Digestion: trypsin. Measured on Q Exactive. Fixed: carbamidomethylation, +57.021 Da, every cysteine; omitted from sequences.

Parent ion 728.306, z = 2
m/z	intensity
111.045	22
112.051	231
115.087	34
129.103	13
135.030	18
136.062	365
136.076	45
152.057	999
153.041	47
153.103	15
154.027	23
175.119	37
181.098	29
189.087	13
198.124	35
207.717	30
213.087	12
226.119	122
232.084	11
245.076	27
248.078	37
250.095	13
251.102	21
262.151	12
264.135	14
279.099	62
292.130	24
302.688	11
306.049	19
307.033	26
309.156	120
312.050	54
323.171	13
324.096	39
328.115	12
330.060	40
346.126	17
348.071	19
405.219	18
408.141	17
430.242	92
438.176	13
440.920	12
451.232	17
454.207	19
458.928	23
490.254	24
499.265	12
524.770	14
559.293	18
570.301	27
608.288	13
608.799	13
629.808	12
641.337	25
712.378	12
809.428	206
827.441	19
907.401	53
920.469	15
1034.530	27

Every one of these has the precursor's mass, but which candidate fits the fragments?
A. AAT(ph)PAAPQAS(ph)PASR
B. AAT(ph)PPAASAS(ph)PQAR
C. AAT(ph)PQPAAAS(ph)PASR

Which one? C, AAT(ph)PQPAAAS(ph)PASR. Totals of matched b and y ions: 4 for A, 2 for B and 6 for C.

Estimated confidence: 99%
Peak annotations:
809.43 → y9-H3PO4
226.12 → b3-H3PO4
430.24 → y4
907.40 → y9
324.10 → b3
175.12 → y1
115.09 → a2
570.30 → y6-H3PO4
1034.53 → y11-H3PO4
641.34 → y7-H3PO4
454.21 → y9++
405.22 → y9-H3PO4++
451.23 → b5-H3PO4
323.17 → b4-H3PO4
712.38 → y8-H3PO4
499.27 → y5-H3PO4
262.15 → y2